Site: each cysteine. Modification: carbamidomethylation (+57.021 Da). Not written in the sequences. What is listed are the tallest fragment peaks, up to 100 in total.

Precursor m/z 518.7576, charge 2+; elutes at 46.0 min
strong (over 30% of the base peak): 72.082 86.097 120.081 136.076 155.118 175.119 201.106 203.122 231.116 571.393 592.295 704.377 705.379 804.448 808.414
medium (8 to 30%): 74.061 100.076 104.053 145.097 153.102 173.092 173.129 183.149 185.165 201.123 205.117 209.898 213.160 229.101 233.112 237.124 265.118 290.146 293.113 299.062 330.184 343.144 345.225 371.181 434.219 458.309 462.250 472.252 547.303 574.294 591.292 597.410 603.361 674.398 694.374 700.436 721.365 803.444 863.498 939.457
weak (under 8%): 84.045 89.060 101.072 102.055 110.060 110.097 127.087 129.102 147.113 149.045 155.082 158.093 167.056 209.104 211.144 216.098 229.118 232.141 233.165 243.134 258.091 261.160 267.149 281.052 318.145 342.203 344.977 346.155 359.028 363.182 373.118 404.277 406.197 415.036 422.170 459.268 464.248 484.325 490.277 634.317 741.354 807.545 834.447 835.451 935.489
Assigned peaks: immonium L/I 86.10, immonium M 104.05, immonium F 120.08, y1-NH3+ 158.09, y1+ 175.12, a2+ 201.11, b2+ 229.10, b3+ 343.14, y4+ 434.22, y5+ 547.30, y6+ 694.37, y7+ 808.41, y8+ 939.46
Peptide call: PMNFLGMAR (probable)
PTMs: none; Chemical formula: C45H73N13O11S2; Calculated mass: 1035.4994 Da; Backbone bonds with an ion: 6 of 8; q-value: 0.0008; From protein: Phycobilisome rod-core linker polypeptide CpcG (cpcG, P73093); Organism: Synechocystis sp.; Specificity: one end was not made by the enzyme

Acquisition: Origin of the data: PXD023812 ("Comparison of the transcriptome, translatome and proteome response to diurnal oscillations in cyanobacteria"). organism=Synechocystis sp. PCC 6803 substr. GT-I. Experimental condition: strain: PCC 6803 substrain GT-I; material: cells; medium: BG-11; setting: turbidostat photobioreactor, artificial day-night light regime, 7% CO2. Protease: trypsin. The mass spectrometer used was Q Exactive HF, with HCD as the fragmentation method.